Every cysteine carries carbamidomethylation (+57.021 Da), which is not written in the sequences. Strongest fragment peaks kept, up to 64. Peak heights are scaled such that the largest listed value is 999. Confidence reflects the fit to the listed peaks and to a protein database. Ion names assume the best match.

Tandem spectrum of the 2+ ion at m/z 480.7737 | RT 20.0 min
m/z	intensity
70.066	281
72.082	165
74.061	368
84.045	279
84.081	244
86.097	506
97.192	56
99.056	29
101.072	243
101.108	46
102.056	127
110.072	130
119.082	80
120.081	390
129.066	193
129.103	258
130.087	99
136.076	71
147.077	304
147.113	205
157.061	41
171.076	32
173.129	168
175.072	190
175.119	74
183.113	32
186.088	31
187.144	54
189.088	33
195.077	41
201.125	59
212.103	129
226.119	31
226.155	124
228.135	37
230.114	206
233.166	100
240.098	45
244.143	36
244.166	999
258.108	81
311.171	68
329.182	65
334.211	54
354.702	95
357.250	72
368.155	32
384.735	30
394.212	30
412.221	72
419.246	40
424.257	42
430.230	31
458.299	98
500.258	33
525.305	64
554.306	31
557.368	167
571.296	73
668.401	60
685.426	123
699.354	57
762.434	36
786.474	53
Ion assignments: 147.113 y1 | 244.166 y2 | 357.250 y3 | 458.299 y4 | 557.368 y5 | 685.426 y6 | 786.474 y7 | 175.072 b2 | 129.103 y1-H2O | 130.087 y1-NH3 | 226.155 y2-H2O | 668.401 y6-NH3 | 334.211 y6-H2O²⁺ | 384.735 y7-H2O²⁺ | 157.061 b2-H2O | 258.108 b3-H2O | 147.077 a2 | 171.076 int(ST-H2O) | 173.129 int(VT-CO) | 183.113 int(VT-H2O) | 189.088 int(ST) | 201.125 int(VT) | 212.103 int(TQ-H2O) | 228.135 int(QV) | 230.114 int(TQ) | 311.171 int(TQV-H2O) | 329.182 int(TQV) | 430.230 int(TQVT) | 70.066 imm. P | 72.082 imm. V | 74.061 imm. T | 84.045 imm. Q-NH3 | 84.081 imm. K-NH3 | 86.097 imm. L/I | 101.072 imm. Q | 101.108 imm. K
Ranking:
  SSTQVTIPK	99%
Elemental formula: C41H73N11O15; Calculated monoisotopic mass: 959.5288 Da; Error: +4.2 ppm; Matched intensity: 74%; Bond coverage: 7 of 8; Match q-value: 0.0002; Neutral mass: 959.533 Da; Residues whose order the peaks leave open: none

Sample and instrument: Cleavage enzyme: trypsin. Instrument: Q Exactive HF.